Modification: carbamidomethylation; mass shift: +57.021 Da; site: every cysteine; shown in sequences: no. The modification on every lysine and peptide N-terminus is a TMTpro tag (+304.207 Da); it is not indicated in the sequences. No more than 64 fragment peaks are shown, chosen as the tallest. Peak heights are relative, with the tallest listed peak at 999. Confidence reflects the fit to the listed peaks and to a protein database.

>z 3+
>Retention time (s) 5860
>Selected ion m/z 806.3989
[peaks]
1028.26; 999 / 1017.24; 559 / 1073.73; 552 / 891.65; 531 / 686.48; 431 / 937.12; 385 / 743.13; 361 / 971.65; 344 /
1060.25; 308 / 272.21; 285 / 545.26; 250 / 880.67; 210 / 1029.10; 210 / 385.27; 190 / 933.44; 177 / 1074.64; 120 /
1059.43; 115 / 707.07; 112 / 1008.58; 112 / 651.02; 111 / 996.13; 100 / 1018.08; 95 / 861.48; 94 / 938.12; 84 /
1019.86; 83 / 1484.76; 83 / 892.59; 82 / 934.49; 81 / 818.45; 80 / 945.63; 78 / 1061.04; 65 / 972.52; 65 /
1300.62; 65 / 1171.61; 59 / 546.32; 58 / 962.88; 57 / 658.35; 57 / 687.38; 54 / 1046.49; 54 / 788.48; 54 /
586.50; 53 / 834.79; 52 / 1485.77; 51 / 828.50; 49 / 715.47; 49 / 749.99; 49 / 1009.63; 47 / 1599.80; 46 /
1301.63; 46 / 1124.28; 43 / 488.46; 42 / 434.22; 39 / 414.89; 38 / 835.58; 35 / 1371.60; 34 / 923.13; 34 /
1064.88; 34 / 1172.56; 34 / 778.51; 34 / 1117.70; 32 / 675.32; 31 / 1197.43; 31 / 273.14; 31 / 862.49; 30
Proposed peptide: EQLGEFYEALDCLCIPR
Certainty: secure, 99%
Molecular formula: C100[13C]7H166N24[15N]2O33S2
Theoretical neutral mass: 2416.1728 Da
Share of listed intensity explained: 53%
Backbone bonds with an ion: 13 of 16
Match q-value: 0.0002
Protein: Alpha-1-acid glycoprotein 2 (ORM2, P19652)
Measured neutral mass: 2416.175 Da
Stretches of unproven order: Q2-L3, G4-E5, P16-R17
Peak labels: 272.21 (y2); 385.27 (y3); 434.22 (b1); 545.26 (y4); 546.32 (y4 M+1); 651.02 (b8++); 675.32 (b3); 686.48 (b9++); 715.47 (b4-NH3); 743.13 (b10++); 818.45 (y6); 861.48 (b5); 862.49 (b5 M+1); 880.67 (b12++); 933.44 (y7); 934.49 (y7 M+1); 937.12 (b13++); 1008.58 (b6); 1009.63 (b6 M+1); 1017.24 (b14++); 1046.49 (y8); 1073.73 (b15++); 1117.70 (y9); 1171.61 (b7); 1172.56 (b7 M+1); 1300.62 (b8); 1301.63 (b8 M+1); 1371.60 (b9); 1484.76 (b10); 1485.77 (b10 M+1); 1599.80 (b11)

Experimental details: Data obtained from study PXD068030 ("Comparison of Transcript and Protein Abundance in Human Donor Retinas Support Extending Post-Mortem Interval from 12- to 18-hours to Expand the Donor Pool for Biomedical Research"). This one is from Homo sapiens. Sample details: material: retina (macular punch inferior to fovea); mixed in multiplex: post-mortem interval 12 h and 18 h, 7 donors; fraction: high pH fraction 27% acetonitrile. Proteins were subjected to digestion with trypsin. Instrument: Orbitrap Eclipse; fragmentation: CID. Fragment tolerance: 0.5 m/z.